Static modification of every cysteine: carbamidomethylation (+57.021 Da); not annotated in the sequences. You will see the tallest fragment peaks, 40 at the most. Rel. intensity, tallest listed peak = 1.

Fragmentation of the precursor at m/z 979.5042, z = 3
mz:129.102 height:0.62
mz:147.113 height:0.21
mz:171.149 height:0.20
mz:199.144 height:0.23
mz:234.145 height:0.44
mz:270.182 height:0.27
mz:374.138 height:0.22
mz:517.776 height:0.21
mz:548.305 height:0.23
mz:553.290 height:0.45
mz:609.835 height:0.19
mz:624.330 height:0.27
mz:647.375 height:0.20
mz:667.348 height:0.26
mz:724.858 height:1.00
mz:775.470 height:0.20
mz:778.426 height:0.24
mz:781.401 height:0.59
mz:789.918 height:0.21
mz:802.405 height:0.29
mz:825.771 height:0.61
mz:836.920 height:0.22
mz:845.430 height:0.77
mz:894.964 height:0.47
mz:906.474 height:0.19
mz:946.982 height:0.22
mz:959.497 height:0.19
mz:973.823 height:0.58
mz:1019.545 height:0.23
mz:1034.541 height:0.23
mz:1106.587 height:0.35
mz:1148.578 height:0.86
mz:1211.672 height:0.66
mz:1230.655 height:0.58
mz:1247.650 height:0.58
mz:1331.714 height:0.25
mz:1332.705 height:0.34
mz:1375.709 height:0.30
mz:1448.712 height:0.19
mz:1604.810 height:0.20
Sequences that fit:
1) KALQEAHQQALDDLQVEEDKVNSLSK, 99%
Formula: C124H206N36O46; Theoretical neutral mass: 2935.4887 Da; Precursor mass error: +0.7 ppm; Intensity explained: 70%; Backbone bonds with an ion: 16 of 25; Species: Homo sapiens; Order not fixed by the main ion series: K1-H7, E18-D19, N22-L24
Peak annotations: 147.113 -> y(1) | 234.145 -> y(2) | 548.305 -> y(5) | 647.375 -> y(6) | 775.470 -> y(7) | 1019.545 -> y(9) | 1148.578 -> y(10) | 1247.650 -> y(11) | 624.330 -> y(11)(2+) | 1375.709 -> y(12) | 802.405 -> y(14)(2+) | 778.426 -> b(7) | 906.474 -> b(8) | 1034.541 -> b(9) | 517.776 -> b(9)(2+) | 553.290 -> b(10)(2+) | 609.835 -> b(11)(2+) | 667.348 -> b(12)(2+) | 1448.712 -> b(13) | 724.858 -> b(13)(2+) | 781.401 -> b(14)(2+) | 845.430 -> b(15)(2+) | 894.964 -> b(16)(2+) | 959.497 -> b(17)(2+) | 129.102 -> y(1)-H2O | 836.920 -> b(15)-NH3(2+) | 973.823 -> parent-NH3(3+)

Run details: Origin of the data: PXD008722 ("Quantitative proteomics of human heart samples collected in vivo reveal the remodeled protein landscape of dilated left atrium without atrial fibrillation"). Sample species: Homo sapiens. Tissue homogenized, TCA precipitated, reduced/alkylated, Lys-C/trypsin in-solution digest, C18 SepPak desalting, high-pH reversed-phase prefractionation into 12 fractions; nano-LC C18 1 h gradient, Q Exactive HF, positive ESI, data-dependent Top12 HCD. Sample details: material: right atrium biopsy; clinical group: mitral valve regurgitation; fraction: 2. The enzyme used for digestion was trypsin. These are HCD spectra.